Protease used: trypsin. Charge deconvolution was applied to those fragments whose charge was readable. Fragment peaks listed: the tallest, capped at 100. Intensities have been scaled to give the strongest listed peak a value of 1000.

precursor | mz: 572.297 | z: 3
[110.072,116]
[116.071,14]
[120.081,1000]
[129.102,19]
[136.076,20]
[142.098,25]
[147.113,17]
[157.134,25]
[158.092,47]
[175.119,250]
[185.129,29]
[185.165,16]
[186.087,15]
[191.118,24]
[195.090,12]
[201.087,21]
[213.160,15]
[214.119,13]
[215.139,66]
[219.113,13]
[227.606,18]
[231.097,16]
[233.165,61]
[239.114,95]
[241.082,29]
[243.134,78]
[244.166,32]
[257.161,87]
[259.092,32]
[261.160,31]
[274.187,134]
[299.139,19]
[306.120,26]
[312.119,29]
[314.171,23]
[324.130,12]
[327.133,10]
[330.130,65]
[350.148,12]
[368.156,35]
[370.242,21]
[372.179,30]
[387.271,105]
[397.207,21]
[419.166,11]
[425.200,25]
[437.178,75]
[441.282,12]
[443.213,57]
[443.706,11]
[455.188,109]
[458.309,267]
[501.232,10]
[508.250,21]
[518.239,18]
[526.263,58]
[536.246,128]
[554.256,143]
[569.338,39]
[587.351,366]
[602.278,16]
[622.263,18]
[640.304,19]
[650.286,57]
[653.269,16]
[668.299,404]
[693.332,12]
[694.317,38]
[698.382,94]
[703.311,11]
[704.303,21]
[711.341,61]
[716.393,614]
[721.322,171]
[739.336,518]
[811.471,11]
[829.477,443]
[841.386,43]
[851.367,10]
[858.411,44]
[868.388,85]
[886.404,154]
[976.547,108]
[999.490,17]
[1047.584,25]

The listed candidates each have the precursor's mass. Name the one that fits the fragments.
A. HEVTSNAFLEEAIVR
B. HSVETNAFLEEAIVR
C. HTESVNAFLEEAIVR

Result: C, HTESVNAFLEEAIVR. Matched ions (b and y): 15 for A, 15 for B and 18 for C.

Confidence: near certain
Labelled peaks: y1+ = 175.119, y2+ = 274.187, y3+ = 387.271, y4+ = 458.309, y5+ = 587.351, y6+ = 716.393, y7+ = 829.477, y8+ = 976.547, y9+ = 1047.584, b2+ = 239.114, b3+ = 368.156, b4+ = 455.188, b5+ = 554.256, b6+ = 668.299, b7+ = 739.336, b8+ = 886.404, b8++ = 443.706, b9+ = 999.490, y1-NH3+ = 158.092, y2-NH3+ = 257.161, y3-NH3+ = 370.242, y4-NH3+ = 441.282, y5-H2O+ = 569.338, y6-H2O+ = 698.382, y7-H2O+ = 811.471, b3-H2O+ = 350.148, b4-H2O+ = 437.178, b5-H2O+ = 536.246, b6-H2O+ = 650.286, b7-H2O+ = 721.322, b8-H2O+ = 868.388, a5+ = 526.263, a6+ = 640.304, a7+ = 711.341, a8+ = 858.411, int(AI-CO) = 157.134, int(AI) = 185.129, int(IV-CO) = 185.165, int(NA) = 186.087, int(AF-CO) = 191.118, int(EA) = 201.087, int(IV) = 213.160, int(VN) = 214.119, int(LE-CO) = 215.139, int(AF) = 219.113, int(TE) = 231.097, int(FL-CO) = 233.165, int(EE-H2O) = 241.082, int(LE) = 243.134, int(EE) = 259.092, int(FL) = 261.160, int(EEA-H2O) = 312.119, int(EAI) = 314.171, int(EEA) = 330.130, int(LEE) = 372.179, int(LEEA) = 443.213, imm H = 110.072, imm F = 120.081